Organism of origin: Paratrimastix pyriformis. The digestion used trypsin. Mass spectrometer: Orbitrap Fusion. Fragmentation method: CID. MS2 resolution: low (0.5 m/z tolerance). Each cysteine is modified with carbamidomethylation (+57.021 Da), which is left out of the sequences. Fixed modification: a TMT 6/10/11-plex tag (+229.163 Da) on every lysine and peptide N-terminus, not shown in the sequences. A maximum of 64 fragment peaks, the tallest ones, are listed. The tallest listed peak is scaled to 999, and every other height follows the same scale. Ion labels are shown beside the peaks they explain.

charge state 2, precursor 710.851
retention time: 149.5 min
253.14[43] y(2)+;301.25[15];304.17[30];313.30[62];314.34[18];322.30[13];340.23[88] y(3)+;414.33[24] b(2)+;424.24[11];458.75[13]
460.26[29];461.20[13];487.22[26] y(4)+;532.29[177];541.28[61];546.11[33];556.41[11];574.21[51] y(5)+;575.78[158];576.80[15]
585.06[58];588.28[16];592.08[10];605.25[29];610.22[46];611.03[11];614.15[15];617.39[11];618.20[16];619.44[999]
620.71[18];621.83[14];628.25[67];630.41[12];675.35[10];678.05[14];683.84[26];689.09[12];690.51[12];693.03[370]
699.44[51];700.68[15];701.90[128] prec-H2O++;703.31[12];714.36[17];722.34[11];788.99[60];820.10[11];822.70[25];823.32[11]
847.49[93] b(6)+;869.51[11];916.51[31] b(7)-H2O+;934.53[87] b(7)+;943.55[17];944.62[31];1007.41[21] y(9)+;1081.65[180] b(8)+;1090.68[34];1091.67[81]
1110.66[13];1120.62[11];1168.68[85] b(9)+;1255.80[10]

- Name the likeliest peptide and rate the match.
  AIGNDFSFSSF - 0.99

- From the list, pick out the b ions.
  b2, b6, b7, b8 and b9.